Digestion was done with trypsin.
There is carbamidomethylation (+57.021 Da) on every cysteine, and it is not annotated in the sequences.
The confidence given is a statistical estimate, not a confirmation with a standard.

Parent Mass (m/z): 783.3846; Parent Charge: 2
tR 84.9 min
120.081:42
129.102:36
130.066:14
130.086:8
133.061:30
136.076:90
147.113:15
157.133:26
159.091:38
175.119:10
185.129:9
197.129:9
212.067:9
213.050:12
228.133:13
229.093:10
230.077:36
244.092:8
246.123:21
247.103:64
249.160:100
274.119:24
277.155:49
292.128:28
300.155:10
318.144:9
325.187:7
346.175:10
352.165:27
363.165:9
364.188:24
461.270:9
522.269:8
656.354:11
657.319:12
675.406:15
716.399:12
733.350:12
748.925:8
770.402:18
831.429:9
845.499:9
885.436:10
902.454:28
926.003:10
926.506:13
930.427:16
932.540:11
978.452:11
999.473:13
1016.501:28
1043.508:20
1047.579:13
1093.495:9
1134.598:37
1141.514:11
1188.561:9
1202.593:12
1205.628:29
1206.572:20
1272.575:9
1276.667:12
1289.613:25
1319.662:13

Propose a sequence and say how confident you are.
LYSWNGEDKLINN (0.99)

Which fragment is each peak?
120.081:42 ?
129.102:36 ?
130.066:14 ?
130.086:8 ?
133.061:30 y1
136.076:90 imm Y
147.113:15 ?
157.133:26 ?
159.091:38 imm W
175.119:10 ?
185.129:9 ?
197.129:9 ?
212.067:9 ?
213.050:12 ?
228.133:13 int. IN
229.093:10 y2-H2O
230.077:36 y2-NH3
244.092:8 ?
246.123:21 int. SW-CO
247.103:64 y2
249.160:100 a2
274.119:24 int. SW
277.155:49 b2
292.128:28 ?
300.155:10 ?
318.144:9 ?
325.187:7 ?
346.175:10 b3-H2O
352.165:27 ?
363.165:9 ?
364.188:24 b3
461.270:9 ?
522.269:8 ?
656.354:11 ?
657.319:12 ?
675.406:15 ?
716.399:12 y6
733.350:12 ?
748.925:8 ?
770.402:18 ?
831.429:9 ?
845.499:9 ?
885.436:10 y8-NH3
902.454:28 y8
926.003:10 ?
926.506:13 ?
930.427:16 ?
932.540:11 ?
978.452:11 ?
999.473:13 y9-NH3
1016.501:28 y9
1043.508:20 ?
1047.579:13 ?
1093.495:9 b9
1134.598:37 ?
1141.514:11 ?
1188.561:9 b10-H2O
1202.593:12 ?
1205.628:29 ?
1206.572:20 b10
1272.575:9 y11-NH3
1276.667:12 ?
1289.613:25 y11
1319.662:13 b11

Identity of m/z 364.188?
The annotation at m/z 364.188 is b3, which stands for the first 3 residues (LYS), charge 1+.

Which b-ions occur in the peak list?
b2, b3, b9, b10 and b11.

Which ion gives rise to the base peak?
Peak at m/z 249.160, assigned a2: the first 2 residues (LY), charge 1+, minus CO.

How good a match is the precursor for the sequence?
Expected m/z 783.3834; deviation +1.6 ppm.